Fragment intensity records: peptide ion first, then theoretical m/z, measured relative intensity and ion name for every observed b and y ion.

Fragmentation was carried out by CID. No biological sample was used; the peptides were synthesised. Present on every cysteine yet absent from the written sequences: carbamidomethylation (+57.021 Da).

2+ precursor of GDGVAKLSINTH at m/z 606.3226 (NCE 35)
1) 230.077,3 (b3)
2) 257.124,7 (y2)
3) 264.642,3 (b6++)
4) 329.146,5 (b4)
5) 342.687,6 (y6++)
6) 371.167,9 (y3)
7) 400.183,8 (b5)
8) 406.735,6 (y7++)
9) 442.253,12 (y8++)
10) 484.251,9 (y4)
11) 491.788,5 (y9++)
12) 520.298,100 (y10++)
13) 528.278,7 (b6)
14) 571.283,40 (y5)
15) 577.812,3 (y11++)
16) 641.362,22 (b7)
17) 684.367,45 (y6)
18) 728.394,10 (b8)
19) 812.462,29 (y7)
20) 841.478,10 (b9)
21) 883.500,39 (y8)
22) 955.521,11 (b10)
23) 1039.589,10 (y10)
24) 1056.568,26 (b11)

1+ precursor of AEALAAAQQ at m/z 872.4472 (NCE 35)
1) 272.124,4 (b3)
2) 275.135,4 (y2)
3) 346.172,6 (y3)
4) 385.208,3 (b4)
5) 417.209,14 (y4)
6) 456.245,12 (b5)
7) 488.246,16 (y5)
8) 527.282,52 (b6)
9) 598.320,92 (b7)
10) 601.330,11 (y6)
11) 672.367,14 (y7)
12) 726.378,100 (b8)

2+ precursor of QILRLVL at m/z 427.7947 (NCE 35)
1) 132.102,30 (y1)
2) 231.170,6 (y2)
3) 242.150,14 (b2)
4) 256.171,3 (b4++)
5) 312.713,6 (b5++)
6) 344.254,5 (y3)
7) 355.234,3 (b3)
8) 362.247,100 (b6++)
9) 363.765,8 (y6++)
10) 500.355,11 (y4)
11) 511.335,2 (b4)
12) 613.440,32 (y5)
13) 624.419,5 (b5)
14) 723.488,20 (b6)

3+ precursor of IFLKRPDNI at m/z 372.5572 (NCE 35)
1) 132.102,8 (y1)
2) 246.145,3 (y2)
3) 261.160,18 (b2)
4) 329.724,15 (b5++)
5) 361.172,5 (y3)
6) 428.256,75 (y7++)
7) 435.763,18 (b7++)
8) 492.785,100 (b8++)
9) 501.790,77 (y8++)
10) 502.339,38 (b4)

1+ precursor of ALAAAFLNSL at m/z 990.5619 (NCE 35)
1) 333.177,3 (y3)
2) 398.240,5 (b5)
3) 446.261,4 (y4)
4) 545.308,49 (b6)
5) 593.329,18 (y5)
6) 658.392,68 (b7)
7) 664.366,8 (y6)
8) 735.404,14 (y7)
9) 772.435,36 (b8)
10) 806.441,11 (y8)
11) 859.467,100 (b9)
12) 919.525,1 (y9)

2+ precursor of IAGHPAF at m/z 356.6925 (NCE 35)
1) 166.086,18 (y1)
2) 185.128,35 (b2)
3) 237.123,1 (y2)
4) 238.634,2 (b5++)
5) 242.150,1 (b3)
6) 274.153,17 (b6++)
7) 300.150,1 (y6++)
8) 334.176,56 (y3)
9) 379.209,19 (b4)
10) 476.262,3 (b5)
11) 528.257,100 (y5)
12) 547.299,29 (b6)
13) 599.294,63 (y6)

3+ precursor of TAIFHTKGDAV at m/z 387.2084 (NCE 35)
1) 173.092,15 (b2)
2) 286.176,2 (b3)
3) 364.190,3 (y7++)
4) 428.737,2 (b8++)
5) 437.725,8 (y8++)
6) 486.251,11 (b9++)
7) 489.267,1 (y5)
8) 494.267,100 (y9++)
9) 521.769,7 (b10++)
10) 529.785,20 (y10++)
11) 590.314,2 (y6)

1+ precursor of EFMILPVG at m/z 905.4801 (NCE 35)
1) 385.245,4 (y4)
2) 408.159,5 (b3)
3) 521.243,17 (b4)
4) 634.327,100 (b5)
5) 731.380,5 (b6)
6) 830.448,27 (b7)

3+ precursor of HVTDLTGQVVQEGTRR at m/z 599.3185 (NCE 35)
1) 237.135,8 (b2)
2) 453.209,2 (b4)
3) 565.307,1 (y10++)
4) 566.293,1 (b5)
5) 589.812,4 (b11++)
6) 615.831,1 (y11++)
7) 672.373,12 (y12++)
8) 729.887,6 (y13++)
9) 780.410,100 (y14++)
10) 829.945,26 (y15++)

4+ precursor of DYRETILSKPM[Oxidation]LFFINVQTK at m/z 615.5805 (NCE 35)
1) 295.169,3 (y5++)
2) 333.148,2 (b5++)
3) 351.711,8 (y6++)
4) 376.219,11 (y3)
5) 389.690,6 (b6++)
6) 401.884,3 (b10+++)
7) 425.245,17 (y7++)
8) 435.199,3 (b3)
9) 446.232,14 (b7++)
10) 475.287,11 (y4)
11) 488.590,8 (b12+++)
12) 489.748,6 (b8++)
13) 494.611,3 (y12+++)
14) 498.779,6 (y8++)
15) 523.622,3 (y13+++)
16) 537.613,33 (b13+++)
17) 553.796,6 (b9++)
18) 555.321,6 (y9++)
19) 561.316,14 (y14+++)
20) 564.241,5 (b4)
21) 586.636,100 (b14+++)
22) 589.330,53 (y5)
23) 599.011,9 (y15+++)
24) 602.322,16 (b10++)
25) 628.839,2 (y10++)
26) 632.694,5 (y16+++)
27) 662.345,6 (b16+++)
28) 665.289,8 (b5)
29) 675.840,8 (b11++)
30) 677.365,3 (y11++)
31) 695.368,14 (b17+++)
32) 702.414,38 (y6)
33) 727.742,3 (y18+++)
34) 732.382,80 (b12++)
35) 741.413,3 (y12++)
36) 771.736,12 (b19+++)
37) 778.373,25 (b6)
38) 782.096,5 (y19+++)
39) 784.929,25 (y13++)
40) 805.916,61 (b13++)
41) 841.471,45 (y14++)
42) 849.483,47 (y7)
43) 879.450,59 (b14++)
44) 891.457,8 (b7)
45) 898.013,2 (y15++)
46) 935.992,9 (b15++)
47) 978.489,5 (b8)
48) 993.014,8 (b16++)
49) 996.551,3 (y8)
50) 1042.548,2 (b17++)

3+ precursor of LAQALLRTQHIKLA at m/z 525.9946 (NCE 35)
1) 185.128,8 (b2)
2) 203.139,2 (y2)
3) 291.192,2 (y5++)
4) 313.187,9 (b3)
5) 331.234,4 (y3)
6) 355.221,2 (y6++)
7) 384.224,7 (b4)
8) 405.745,1 (y7++)
9) 434.274,2 (b8++)
10) 483.796,11 (y8++)
11) 497.308,15 (b5)
12) 498.303,22 (b9++)
13) 540.338,15 (y9++)
14) 566.833,6 (b10++)
15) 581.377,6 (y5)
16) 596.880,30 (y10++)
17) 610.392,4 (b6)
18) 623.375,12 (b11++)
19) 632.398,82 (y11++)
20) 687.422,36 (b12++)
21) 696.428,100 (y12++)
22) 709.436,6 (y6)
23) 731.946,41 (y13++)
24) 743.964,21 (b13++)
25) 766.493,1 (b7)
26) 810.483,2 (y7)

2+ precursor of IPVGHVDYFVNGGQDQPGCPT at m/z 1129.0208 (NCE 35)
1) 377.149,5 (y3)
2) 504.293,2 (b5)
3) 531.223,64 (y5)
4) 603.361,6 (b6)
5) 659.282,10 (y6)
6) 718.388,8 (b7)
7) 742.370,4 (b14++)
8) 774.309,3 (y7)
9) 799.884,6 (b15++)
10) 863.913,7 (b16++)
11) 881.452,20 (b8)
12) 902.367,4 (y8)
13) 912.439,8 (b17++)
14) 940.950,11 (b18++)
15) 945.907,2 (y17++)
16) 959.389,6 (y9)
17) 1016.410,19 (y10)
18) 1020.965,78 (b19++)
19) 1023.952,6 (y19++)
20) 1028.520,28 (b9)
21) 1069.492,9 (b20++)
22) 1072.479,10 (y20++)
23) 1127.588,1 (b10)
24) 1229.521,8 (y12)
25) 1241.631,25 (b11)
26) 1298.653,6 (b12)
27) 1355.674,5 (b13)
28) 1376.590,11 (y13)
29) 1483.733,14 (b14)
30) 1539.653,4 (y14)
31) 1598.760,35 (b15)
32) 1726.818,100 (b16)
33) 1880.893,4 (b18)

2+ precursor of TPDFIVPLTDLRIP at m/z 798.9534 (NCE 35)
1) 314.135,2 (b3)
2) 385.256,2 (y3)
3) 461.203,6 (b4)
4) 462.779,2 (y8++)
5) 498.340,13 (y4)
6) 574.287,14 (b5)
7) 613.367,3 (y5)
8) 673.356,32 (b6)
9) 684.880,7 (b12++)
10) 714.414,4 (y6)
11) 741.422,23 (b13++)
12) 748.430,1 (y13++)
13) 770.408,2 (b7)
14) 827.499,3 (y7)
15) 883.492,2 (b8)
16) 924.551,100 (y8)
17) 984.540,2 (b9)
18) 1023.620,33 (y9)
19) 1099.567,7 (b10)
20) 1136.704,10 (y10)
21) 1212.651,1 (b11)
22) 1283.772,3 (y11)
23) 1368.752,2 (b12)
24) 1398.799,1 (y12)
25) 1481.836,2 (b13)